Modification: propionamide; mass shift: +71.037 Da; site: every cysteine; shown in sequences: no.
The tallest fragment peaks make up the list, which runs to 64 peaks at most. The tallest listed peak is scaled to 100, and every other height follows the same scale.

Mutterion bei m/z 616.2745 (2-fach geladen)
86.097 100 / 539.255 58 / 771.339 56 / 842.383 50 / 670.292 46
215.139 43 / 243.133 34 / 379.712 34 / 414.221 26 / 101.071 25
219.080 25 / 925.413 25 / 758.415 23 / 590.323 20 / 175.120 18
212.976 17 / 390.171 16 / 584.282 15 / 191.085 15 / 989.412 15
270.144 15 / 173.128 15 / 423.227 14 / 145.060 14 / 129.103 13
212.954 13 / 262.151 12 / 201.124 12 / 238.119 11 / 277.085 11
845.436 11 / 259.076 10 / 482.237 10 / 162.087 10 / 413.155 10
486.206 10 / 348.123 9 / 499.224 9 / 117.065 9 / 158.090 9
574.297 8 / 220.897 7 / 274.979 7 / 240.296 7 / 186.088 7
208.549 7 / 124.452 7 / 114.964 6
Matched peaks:
- y1, 175.12
- y2, 262.15
- y4, 482.24
- y5, 539.26
- y6, 670.29
- y7, 771.34
- y8, 842.38
- y9, 989.41
- b2, 243.13
- b3, 390.17
- y1-NH3, 158.09
- y9-CH4SO, 925.41
- y9-H2O(2+), 486.21
- a2, 215.14
- int M(+15.99)A-CO, 191.09
- int M(+15.99)A, 219.08
- int EM(+15.99)-H2O, 259.08
- int EM(+15.99), 277.09
- int EM(+15.99)A, 348.12
- imm. L/I, 86.10
Interpretation: IEM(+15.99)ATMGGYSR - 0.99
Formula: C50H82N14O18S2
Theoretical neutral mass: 1230.5373 Da
Intensity explained: 61%
Bond coverage: 8 of 10
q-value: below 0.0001
Taxon: Bos taurus
Precursor neutral mass: 1230.534 Da

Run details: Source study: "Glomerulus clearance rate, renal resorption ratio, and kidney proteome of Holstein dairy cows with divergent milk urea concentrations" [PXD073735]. Sample from Bos taurus. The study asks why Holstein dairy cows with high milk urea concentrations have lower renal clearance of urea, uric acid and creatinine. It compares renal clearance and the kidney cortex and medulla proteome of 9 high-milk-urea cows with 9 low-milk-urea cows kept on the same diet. Experimental condition: strain: German Holstein; material: kidney cortex and medulla; medium: total mixed ration, 15% crude protein. The enzyme used for digestion was trypsin. The peptides were measured on Q Exactive HF.